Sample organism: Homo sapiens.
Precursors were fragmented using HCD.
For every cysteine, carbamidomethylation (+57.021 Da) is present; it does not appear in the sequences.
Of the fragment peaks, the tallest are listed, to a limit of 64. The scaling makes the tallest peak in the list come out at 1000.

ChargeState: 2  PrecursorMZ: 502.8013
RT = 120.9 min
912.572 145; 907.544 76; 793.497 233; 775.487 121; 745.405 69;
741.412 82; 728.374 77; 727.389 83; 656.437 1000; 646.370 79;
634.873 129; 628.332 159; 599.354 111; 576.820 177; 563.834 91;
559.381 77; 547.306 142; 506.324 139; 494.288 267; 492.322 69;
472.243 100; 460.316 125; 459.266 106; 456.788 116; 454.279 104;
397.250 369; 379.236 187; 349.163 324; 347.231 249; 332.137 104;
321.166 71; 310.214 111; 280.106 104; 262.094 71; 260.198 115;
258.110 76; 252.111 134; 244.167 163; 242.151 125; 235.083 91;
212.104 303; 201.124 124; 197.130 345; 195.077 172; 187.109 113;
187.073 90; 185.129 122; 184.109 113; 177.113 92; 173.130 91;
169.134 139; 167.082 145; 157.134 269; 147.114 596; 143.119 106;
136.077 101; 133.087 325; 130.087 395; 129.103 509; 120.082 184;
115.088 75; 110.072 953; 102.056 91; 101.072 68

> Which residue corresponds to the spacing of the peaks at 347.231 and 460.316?
A residue mass of 113.084, that of leucine or isoleucine (L/I), matches the observed gap of 113.085.

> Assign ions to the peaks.
ion	m/z
y1	147.114
y2	260.198
y3	347.231
y4	460.316
y5	559.381
y6	656.437
y7	793.497
y7++	397.250
y8	907.544
b2	212.104
b3	349.163
b7	745.405
y1-H2O	129.103
y1-NH3	130.087
y7-H2O	775.487
b2-NH3	195.077
b3-NH3	332.137
b7-H2O	727.389
b7-NH3	728.374
a2	184.109
a3	321.166
prec-NH3++	494.288
PV-CO internal	169.134
IS-CO internal	173.130
PV internal	197.130
IS internal	201.124
NH internal	252.111
PVI internal	310.214
imm. H	110.072

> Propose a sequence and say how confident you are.
PNHPVISLK
Reliability: 0.99

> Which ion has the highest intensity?
Ion: y6. m/z: 656.437. Corresponds to the last 6 residues (PVISLK), charge 1+.